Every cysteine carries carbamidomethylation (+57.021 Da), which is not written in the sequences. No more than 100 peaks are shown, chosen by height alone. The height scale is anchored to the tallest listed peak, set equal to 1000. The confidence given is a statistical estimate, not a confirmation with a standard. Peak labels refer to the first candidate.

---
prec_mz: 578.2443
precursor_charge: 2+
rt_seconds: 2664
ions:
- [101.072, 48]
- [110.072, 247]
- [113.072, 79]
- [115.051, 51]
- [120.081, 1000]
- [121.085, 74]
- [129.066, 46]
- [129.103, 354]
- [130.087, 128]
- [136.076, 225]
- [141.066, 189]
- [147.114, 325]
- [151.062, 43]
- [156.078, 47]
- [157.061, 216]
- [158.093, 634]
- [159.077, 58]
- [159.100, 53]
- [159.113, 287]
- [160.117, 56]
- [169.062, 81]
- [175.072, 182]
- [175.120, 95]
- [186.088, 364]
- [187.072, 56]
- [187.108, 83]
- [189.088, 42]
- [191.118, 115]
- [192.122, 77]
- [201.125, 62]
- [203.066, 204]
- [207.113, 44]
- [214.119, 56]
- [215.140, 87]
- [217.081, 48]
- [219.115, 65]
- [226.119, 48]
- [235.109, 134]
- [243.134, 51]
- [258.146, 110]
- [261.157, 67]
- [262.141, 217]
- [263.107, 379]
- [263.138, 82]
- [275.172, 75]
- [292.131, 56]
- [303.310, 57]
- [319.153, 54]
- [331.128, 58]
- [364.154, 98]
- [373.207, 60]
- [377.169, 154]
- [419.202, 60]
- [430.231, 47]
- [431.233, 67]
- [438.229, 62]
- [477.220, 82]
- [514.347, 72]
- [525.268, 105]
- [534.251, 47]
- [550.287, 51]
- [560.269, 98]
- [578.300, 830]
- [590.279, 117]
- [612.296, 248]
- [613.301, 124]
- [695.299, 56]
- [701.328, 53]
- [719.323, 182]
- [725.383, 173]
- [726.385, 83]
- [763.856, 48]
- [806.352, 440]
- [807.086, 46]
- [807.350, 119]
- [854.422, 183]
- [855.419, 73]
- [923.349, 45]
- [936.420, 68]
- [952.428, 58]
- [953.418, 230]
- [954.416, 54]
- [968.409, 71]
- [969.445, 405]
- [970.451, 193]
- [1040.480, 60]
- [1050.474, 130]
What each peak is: 147.114: y(1), 262.141: y(2), 377.169: y(3), 590.279: y(5), 719.323: y(6), 806.352: y(7), 953.418: y(8), 477.220: y(8)²⁺, 203.066: b(2), 129.103: y(1)-H2O, 130.087: y(1)-NH3, 175.072: a(2), 331.128: internal SEN, 364.154: internal FSE, 120.081: F immonium, 121.085: F immonium 13C, 807.350: y(7) 13C, 954.416: y(8) 13C
Likeliest peptide: SDFSENVDDK
Est. probability: 0.99
Close rivals: n/a
PTMs: none
Calculated monoisotopic mass: 1154.4728 Da
Mass error: +1.1 ppm
Matched intensity: 33%
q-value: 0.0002

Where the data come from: Proteolytic enzyme: trypsin. Peptides were fragmented with HCD.